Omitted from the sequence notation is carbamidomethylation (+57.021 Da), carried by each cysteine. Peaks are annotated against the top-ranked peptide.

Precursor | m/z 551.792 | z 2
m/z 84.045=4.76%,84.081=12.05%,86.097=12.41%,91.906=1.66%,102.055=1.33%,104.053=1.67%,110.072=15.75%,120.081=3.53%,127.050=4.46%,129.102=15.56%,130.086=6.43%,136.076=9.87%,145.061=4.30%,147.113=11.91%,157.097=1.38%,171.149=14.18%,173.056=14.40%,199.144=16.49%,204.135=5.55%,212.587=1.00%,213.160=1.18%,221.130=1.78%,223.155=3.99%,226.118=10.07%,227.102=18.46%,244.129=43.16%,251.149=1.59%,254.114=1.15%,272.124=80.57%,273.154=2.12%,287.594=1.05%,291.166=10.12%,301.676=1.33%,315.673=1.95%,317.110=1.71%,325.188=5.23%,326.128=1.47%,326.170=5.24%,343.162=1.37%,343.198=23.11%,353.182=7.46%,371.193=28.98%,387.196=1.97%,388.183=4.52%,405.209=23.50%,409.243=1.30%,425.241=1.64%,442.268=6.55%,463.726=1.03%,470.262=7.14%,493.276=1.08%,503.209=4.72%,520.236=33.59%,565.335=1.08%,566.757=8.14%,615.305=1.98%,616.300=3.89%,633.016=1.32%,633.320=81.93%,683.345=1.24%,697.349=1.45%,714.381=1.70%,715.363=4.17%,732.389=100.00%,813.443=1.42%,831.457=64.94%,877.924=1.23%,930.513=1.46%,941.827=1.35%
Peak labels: 147.113 is y1; 204.135 is y2; 291.166 is y3; 405.209 is y4; 520.236 is y5; 633.320 is y6; 732.389 is y7; 831.457 is y8; 173.056 is b2; 272.124 is b3; 371.193 is b4; 470.262 is b5; 129.102 is y1-H2O; 130.086 is y1-NH3; 273.154 is y3-H2O; 387.196 is y4-H2O; 388.183 is y4-NH3; 503.209 is y5-NH3; 615.305 is y6-H2O; 616.300 is y6-NH3; 714.381 is y7-H2O; 715.363 is y7-NH3; 813.443 is y8-H2O; 254.114 is b3-H2O; 353.182 is b4-H2O; 565.335 is b6-H2O; 145.061 is a2; 244.129 is a3; 343.198 is a4; 442.268 is a5; 157.097 is internal-GV; 171.149 is internal-VV-CO; 199.144 is internal-VV; 213.160 is internal-VL; 317.110 is internal-DNS; 343.162 is internal-LDN; 84.081 is imm. K-NH3; 86.097 is imm. L/I
Candidates:
1. N(deam)GVVVLDNSGK, 99%
Monoisotopic mass: 1101.5666 Da | Intensity explained: 85% | Bonds covered: 9 of 10 | From protein: PR domain zinc finger protein 2 (PRDM2, Q13029) | Location: 1381-1391 | Taxon: Homo sapiens | Order taken from the database: N1-G2

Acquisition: Biological source: Homo sapiens. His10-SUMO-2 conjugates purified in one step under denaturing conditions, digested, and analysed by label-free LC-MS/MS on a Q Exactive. Conditions of this sample: strain: U2OS; treatment: hydroxyurea; time: 2 h; extract: His10-SUMO-2 conjugate purification (denaturing). Digested with trypsin. Fragmentation | HCD.